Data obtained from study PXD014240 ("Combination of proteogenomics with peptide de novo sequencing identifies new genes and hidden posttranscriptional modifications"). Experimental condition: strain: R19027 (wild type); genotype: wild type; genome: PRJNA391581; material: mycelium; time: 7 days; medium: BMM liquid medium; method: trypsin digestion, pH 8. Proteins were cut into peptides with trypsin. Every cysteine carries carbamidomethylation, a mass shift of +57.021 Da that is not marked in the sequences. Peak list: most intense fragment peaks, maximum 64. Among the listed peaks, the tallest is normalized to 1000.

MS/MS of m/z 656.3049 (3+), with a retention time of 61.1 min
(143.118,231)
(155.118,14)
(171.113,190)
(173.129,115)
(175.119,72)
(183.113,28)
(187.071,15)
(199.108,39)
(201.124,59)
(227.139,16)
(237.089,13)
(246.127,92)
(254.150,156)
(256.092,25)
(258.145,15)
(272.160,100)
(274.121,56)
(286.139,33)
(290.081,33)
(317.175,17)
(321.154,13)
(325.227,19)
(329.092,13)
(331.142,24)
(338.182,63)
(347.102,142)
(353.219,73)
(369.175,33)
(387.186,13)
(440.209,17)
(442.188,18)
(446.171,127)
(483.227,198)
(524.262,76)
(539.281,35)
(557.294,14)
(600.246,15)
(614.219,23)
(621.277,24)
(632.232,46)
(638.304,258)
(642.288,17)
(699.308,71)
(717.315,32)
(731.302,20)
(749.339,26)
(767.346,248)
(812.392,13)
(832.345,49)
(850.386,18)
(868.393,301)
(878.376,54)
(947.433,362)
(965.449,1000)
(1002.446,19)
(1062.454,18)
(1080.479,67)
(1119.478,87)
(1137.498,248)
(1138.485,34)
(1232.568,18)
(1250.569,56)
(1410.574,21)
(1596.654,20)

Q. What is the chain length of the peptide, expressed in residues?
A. A total of 17 residues.

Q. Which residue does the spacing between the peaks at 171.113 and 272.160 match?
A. The distance between the peaks is 101.047, which fits the residue mass of threonine (T), 101.048.

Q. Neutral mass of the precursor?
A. It comes to 1965.893 Da, via (m/z − 1.00728) × 3.

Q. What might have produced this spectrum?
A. {"AVTVGECLGDPTENWYR": "99%"}

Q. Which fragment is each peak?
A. a2 (143.118), b2 (171.113), int. VT-CO (173.129), y1 (175.119), int. VT-H2O (183.113), int. GE (187.071), int. PT (199.108), int. VT (201.124), int. CL-CO (246.127), b3-H2O (254.150), int. TVG (258.145), b3 (272.160), int. CL (274.121), int. VGE (286.139), int. EC (290.081), y2-NH3 (321.154), int. GEC-H2O (329.092), int. CLG (331.142), y2 (338.182), int. GEC (347.102), b4-H2O (353.219), int. TVGE (387.186), int. VGEC (446.171), y7++ (483.227), y3 (524.262), b6-H2O (539.281), b6 (557.294), y4-NH3 (621.277), y4 (638.304), b7-H2O (699.308), b7 (717.315), y5-H2O (749.339), y5 (767.346), b8-H2O (812.392), y6-H2O (850.386), y6 (868.393), y7-H2O (947.433), y7 (965.449), b10 (1002.446), y8-H2O (1062.454), y8 (1080.479), y9-H2O (1119.478), y9 (1137.498), y10-H2O (1232.568), y10 (1250.569)